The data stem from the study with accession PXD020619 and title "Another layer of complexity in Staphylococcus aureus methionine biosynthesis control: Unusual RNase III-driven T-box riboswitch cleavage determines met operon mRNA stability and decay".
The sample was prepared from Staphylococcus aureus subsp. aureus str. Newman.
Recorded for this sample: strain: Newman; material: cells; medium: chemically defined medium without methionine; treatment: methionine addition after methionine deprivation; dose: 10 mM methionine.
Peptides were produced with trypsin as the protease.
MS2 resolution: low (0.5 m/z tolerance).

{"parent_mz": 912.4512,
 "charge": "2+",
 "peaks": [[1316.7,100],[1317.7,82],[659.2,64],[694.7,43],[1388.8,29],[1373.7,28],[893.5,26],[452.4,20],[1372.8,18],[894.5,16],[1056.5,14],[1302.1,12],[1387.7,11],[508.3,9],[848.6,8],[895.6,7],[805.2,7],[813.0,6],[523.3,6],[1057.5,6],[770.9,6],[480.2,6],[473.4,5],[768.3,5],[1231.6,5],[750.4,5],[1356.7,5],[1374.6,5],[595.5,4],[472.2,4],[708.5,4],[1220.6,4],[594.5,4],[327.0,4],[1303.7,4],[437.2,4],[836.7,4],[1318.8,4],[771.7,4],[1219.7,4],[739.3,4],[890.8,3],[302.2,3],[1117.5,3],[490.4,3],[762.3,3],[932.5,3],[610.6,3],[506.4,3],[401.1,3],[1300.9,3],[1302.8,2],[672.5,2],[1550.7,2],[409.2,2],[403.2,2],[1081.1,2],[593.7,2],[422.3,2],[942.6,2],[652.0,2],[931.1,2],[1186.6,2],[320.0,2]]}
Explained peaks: 452.4 [y4] | 523.3 [y5] | 594.5 [y6] | 708.5 [y7] | 893.5 [y9] | 1056.5 [y10] | 1219.7 [y11] | 1316.7 [y12] | 659.2 [y12^2] | 1387.7 [y13] | 694.7 [y13^2] | 437.2 [b4] | 508.3 [b5] | 768.3 [b7] | 1372.8 [b13] | 320.0 [b3-18] | 490.4 [b5-18] | 750.4 [b7-18] | 1550.7 [b15-18] | 409.2 [a4] | 480.2 [a5] | 894.5 [y9 13C] | 1057.5 [y10 13C] | 1317.7 [y12 13C]
Top hit: SSYVAPYYGQNAAPVAR(+10)
Match confidence: secure
Other possibilities: none in contention
Molecular formula: C76[13C]6H120N18[15N]4O25; Calculated mass: 1822.8878 Da; Explained intensity: 69%; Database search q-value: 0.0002; From protein: Uncharacterized lipoprotein SAV2368 (SAV2368, Q99RQ9); Position in protein: 101-117; Taxon: Staphylococcus aureus; Residues whose order the peaks leave open: S1-V4, G9-Q10, P14-R17